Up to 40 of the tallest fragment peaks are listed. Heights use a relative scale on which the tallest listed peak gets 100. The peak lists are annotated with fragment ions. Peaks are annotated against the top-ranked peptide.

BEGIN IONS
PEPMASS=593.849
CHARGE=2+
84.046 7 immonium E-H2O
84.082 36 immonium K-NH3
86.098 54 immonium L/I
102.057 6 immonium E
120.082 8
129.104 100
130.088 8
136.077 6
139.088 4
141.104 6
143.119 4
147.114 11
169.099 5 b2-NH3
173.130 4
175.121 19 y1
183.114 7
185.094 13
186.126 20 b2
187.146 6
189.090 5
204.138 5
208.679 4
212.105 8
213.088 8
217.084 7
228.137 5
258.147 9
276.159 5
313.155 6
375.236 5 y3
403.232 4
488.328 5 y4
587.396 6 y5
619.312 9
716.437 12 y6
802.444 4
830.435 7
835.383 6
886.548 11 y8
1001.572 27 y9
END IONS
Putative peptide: GKN(deam)GIEVILSR
Conf.: 0.99
Calculated monoisotopic mass: 1185.6717 Da
Explained intensity: 44%
Cleavages seen: 7 of 10
Neutral mass: 1185.683 Da
Order not fixed by the main ion series: G1-K2, G4-I5, L9-S10

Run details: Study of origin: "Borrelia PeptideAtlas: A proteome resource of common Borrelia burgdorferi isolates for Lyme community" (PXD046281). The biological source of the sample is Borreliella burgdorferi. Experimental condition: strain: B31; time: stationary phase; method: Q Exactive.